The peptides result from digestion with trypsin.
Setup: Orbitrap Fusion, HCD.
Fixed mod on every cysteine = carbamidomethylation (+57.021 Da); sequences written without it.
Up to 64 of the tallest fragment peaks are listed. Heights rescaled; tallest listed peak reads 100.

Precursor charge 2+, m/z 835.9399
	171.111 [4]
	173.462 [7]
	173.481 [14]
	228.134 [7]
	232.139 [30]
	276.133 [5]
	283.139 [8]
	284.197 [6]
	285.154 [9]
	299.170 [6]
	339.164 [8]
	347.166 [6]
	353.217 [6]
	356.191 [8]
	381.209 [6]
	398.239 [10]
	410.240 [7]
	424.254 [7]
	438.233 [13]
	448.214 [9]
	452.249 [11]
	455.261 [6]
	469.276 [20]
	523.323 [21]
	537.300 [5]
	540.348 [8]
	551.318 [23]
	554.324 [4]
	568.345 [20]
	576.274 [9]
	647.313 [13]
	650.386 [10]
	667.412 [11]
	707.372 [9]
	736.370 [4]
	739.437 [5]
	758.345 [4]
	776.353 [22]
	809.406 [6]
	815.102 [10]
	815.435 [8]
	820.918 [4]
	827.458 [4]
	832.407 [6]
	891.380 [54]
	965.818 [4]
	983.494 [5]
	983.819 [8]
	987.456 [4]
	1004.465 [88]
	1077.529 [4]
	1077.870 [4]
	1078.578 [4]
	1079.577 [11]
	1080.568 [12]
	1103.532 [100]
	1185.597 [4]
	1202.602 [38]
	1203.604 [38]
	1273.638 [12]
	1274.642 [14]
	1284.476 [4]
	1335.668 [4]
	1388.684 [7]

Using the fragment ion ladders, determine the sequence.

Converting the precursor at m/z 835.9399 (2+) to neutral mass gives 1669.865 Da.

The y-ion series, read from the C-terminus, with a start of 19.018 (water plus a proton):
y2 232.139: +213.121 = possibly G + R, or N + V
y3 347.166: +115.027 = a gap consistent with D
y4 448.214: +101.048 = T
y5 576.274: +128.060 = Q
y6 647.313: +71.039 = A
y7 776.353: +129.040 = E
y8 891.380: +115.027 = D
y9 1004.465: +113.085 = L/I
y10 1103.532: +99.067 = V
y11 1202.602: +99.070 = V
y12 1273.638: +71.036 = A
MH+ minus the last y ion: 397.23 = unidentified residues

b ladder, read from the N-terminal end, beginning with a proton (1.007):
b2 171.111: +170.104 = possibly A + V, or G + L/I
b3 284.197: +113.086 = L/I
b4 398.239: +114.042 = N
b5 469.276: +71.037 = A
b6 568.345: +99.069 = V
b7 667.412: +99.067 = V

That gives <gap 170.104>LNAVVLDEAQT<gap 115.027><gap 213.121>; these steps do not settle the rest. Any L could be I.

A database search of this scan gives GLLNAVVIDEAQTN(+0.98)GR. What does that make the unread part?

170.104 Da is GL, whose residues add up to 170.106.
115.027 Da is N(+0.98), whose residues add up to 115.027.
213.121 Da is GR, whose residues add up to 213.123.
Peptide mass: 1669.864 Da (calculated).

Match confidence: 99%
Fragment annotation: 232.139 (y2), 347.166 (y3), 448.214 (y4), 576.274 (y5), 647.313 (y6), 776.353 (y7), 891.380 (y8), 1004.465 (y9), 1103.532 (y10), 1202.602 (y11), 1273.638 (y12), 171.111 (b2), 284.197 (b3), 398.239 (b4), 469.276 (b5), 568.345 (b6), 667.412 (b7), 758.345 (y7-H2O), 381.209 (b4-NH3), 452.249 (b5-NH3), 551.318 (b6-NH3), 650.386 (b7-NH3), 1078.578 (b11-NH3), 540.348 (a6), 228.134 (int LN), 285.154 (int NAV), 299.170 (int LNA), 1203.604 (y11 iso1), 1274.642 (y12 iso1)